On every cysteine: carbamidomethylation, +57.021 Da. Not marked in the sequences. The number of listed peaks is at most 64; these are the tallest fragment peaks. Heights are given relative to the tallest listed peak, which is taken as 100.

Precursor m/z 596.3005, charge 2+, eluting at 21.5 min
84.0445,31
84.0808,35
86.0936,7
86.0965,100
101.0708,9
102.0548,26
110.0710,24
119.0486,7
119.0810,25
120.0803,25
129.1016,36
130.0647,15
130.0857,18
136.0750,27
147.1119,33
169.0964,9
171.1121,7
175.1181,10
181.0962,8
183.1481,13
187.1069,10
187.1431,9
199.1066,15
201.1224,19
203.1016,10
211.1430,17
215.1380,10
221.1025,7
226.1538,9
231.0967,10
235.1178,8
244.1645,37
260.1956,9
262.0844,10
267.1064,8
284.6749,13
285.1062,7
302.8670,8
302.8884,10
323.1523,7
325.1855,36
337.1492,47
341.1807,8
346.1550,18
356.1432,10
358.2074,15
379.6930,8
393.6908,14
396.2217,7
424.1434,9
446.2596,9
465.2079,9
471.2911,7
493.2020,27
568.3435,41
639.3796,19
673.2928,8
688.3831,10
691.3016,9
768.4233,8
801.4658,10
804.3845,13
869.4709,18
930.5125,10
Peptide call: TCEIEIGQ(+0.98)LK - likely
Peak labels:
84.0445,31 "E-H2O immonium"
84.0808,35 "K-NH3 immonium"
86.0936,7 "?"
86.0965,100 "L/I immonium"
101.0708,9 "?"
102.0548,26 "E immonium"
110.0710,24 "?"
119.0486,7 "?"
119.0810,25 "?"
120.0803,25 "?"
129.1016,36 "y(1)-H2O"
130.0647,15 "?"
130.0857,18 "y(1)-NH3"
136.0750,27 "?"
147.1119,33 "y(1)"
169.0964,9 "?"
171.1121,7 "?"
175.1181,10 "?"
181.0962,8 "?"
183.1481,13 "?"
187.1069,10 "?"
187.1431,9 "?"
199.1066,15 "?"
201.1224,19 "?"
203.1016,10 "?"
211.1430,17 "?"
215.1380,10 "?"
221.1025,7 "?"
226.1538,9 "?"
231.0967,10 "?"
235.1178,8 "?"
244.1645,37 "?"
260.1956,9 "y(2)"
262.0844,10 "b(2)"
267.1064,8 "?"
284.6749,13 "?"
285.1062,7 "?"
302.8670,8 "?"
302.8884,10 "?"
323.1523,7 "?"
325.1855,36 "?"
337.1492,47 "?"
341.1807,8 "?"
346.1550,18 "?"
356.1432,10 "?"
358.2074,15 "?"
379.6930,8 "?"
393.6908,14 "?"
396.2217,7 "?"
424.1434,9 "?"
446.2596,9 "y(4)"
465.2079,9 "?"
471.2911,7 "?"
493.2020,27 "?"
568.3435,41 "?"
639.3796,19 "?"
673.2928,8 "?"
688.3831,10 "y(6)"
691.3016,9 "?"
768.4233,8 "?"
801.4658,10 "y(7)"
804.3845,13 "?"
869.4709,18 "?"
930.5125,10 "y(8)"

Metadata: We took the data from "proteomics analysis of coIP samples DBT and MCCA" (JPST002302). The biological material was derived from Mus musculus. Conditions of this sample: genotype: wild type; treatment: anti-DBT antibody pull-down. The digestion used trypsin. For these measurements the instrument was Q Exactive and fragmentation was done by HCD.